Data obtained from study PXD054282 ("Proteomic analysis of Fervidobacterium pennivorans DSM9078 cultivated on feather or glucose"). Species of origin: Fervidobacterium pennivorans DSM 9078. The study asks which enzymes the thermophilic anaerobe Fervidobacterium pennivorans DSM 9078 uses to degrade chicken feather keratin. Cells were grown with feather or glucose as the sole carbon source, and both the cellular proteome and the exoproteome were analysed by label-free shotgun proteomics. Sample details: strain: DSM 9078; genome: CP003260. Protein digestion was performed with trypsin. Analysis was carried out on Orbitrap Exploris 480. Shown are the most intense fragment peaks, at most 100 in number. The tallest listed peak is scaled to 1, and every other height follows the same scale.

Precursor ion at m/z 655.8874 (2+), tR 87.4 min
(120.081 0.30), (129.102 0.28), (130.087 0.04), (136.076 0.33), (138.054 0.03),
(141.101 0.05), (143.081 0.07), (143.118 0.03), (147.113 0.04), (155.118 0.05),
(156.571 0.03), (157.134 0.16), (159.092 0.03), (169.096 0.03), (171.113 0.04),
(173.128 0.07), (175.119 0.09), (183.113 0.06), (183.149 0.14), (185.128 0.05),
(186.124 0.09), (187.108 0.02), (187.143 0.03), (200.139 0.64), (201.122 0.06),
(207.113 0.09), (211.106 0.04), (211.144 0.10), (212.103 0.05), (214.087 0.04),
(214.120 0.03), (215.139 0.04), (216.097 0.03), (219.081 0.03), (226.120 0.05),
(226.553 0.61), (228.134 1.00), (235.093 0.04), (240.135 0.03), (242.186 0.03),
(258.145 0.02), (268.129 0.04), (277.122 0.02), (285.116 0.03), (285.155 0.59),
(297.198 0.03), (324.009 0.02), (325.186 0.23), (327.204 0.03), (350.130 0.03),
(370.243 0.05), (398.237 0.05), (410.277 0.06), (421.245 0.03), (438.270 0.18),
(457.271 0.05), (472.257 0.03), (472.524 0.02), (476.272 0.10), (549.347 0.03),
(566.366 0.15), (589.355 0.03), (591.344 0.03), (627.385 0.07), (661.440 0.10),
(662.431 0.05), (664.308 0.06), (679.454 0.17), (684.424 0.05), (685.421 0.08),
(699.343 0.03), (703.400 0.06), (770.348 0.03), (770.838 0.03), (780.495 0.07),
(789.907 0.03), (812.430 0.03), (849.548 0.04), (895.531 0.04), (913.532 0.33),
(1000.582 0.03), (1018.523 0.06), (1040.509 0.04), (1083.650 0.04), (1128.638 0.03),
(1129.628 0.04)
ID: NIGIPLNLKLTD
Reliability: 0.99
Runners-up: n/a
Intensity explained: 44%; Bond coverage: 7 of 11; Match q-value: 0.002; From protein: ABC-type dipeptide transport system, periplasmic component (Ferpe_1462, H9UDD8); Protein positions: 465-476; Organism: Fervidobacterium pennivorans; Specificity: one end was not made by the enzyme
Marked peaks: 228.13 [b2] | 200.14 [a2] | 285.16 [b3] | 913.53 [y8] | 325.19 [internal PLN] | 438.27 [internal IPLN] | 566.37 [internal PLNLK] | 476.27 [y4] | 703.40 [y6] | 398.24 [b4] | 370.24 [a4] | 457.27 [y8++] | 1083.65 [y10] | 895.53 [y8-H2O] | 211.11 [b2-NH3] | 268.13 [b3-NH3] | 235.09 [y2] | 589.36 [y5] | 591.34 [b6-NH3]